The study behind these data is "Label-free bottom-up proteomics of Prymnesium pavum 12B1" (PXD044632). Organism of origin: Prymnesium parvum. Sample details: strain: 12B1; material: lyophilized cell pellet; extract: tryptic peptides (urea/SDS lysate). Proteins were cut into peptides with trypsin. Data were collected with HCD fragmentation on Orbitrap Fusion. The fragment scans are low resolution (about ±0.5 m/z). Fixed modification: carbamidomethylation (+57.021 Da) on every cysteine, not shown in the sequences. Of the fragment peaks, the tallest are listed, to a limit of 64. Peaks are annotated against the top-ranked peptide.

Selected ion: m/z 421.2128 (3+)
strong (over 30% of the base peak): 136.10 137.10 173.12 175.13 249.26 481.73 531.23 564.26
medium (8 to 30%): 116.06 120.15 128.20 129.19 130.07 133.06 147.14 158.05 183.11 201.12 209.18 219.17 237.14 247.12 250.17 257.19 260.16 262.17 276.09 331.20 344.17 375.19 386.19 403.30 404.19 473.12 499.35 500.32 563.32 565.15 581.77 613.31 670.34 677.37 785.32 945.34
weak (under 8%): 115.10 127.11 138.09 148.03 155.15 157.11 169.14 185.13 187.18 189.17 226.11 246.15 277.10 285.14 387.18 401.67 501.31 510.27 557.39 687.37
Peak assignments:
m/z 157.11: y1-18
m/z 158.05: y1-17
m/z 173.12: a2
m/z 175.13: y1
m/z 183.11: b2-18
m/z 201.12: b2
m/z 331.20: y2
m/z 344.17: y5(2+)
m/z 481.73: y7(2+)
m/z 531.23: y8(2+)
m/z 581.77: y9(2+)
m/z 670.34: b6-18 or y5-17
m/z 687.37: y5
Rank 1: VTVCDLNERR
How sure: confident, 99%
Modifications: only the fixed ones | Molecular formula: C50H88N18O18S | Calculated mass: 1260.6245 Da | Mass error: -6.3 ppm | Share of listed intensity explained: 34% | Cleavages seen: 6 of 9 | Source protein: UDP-glucose 6-dehydrogenase (AB1Y20_001704, A0AB34K8I3) | Location: 36-45 | Taxon: Prymnesium parvum | Observed mass: 1260.617 Da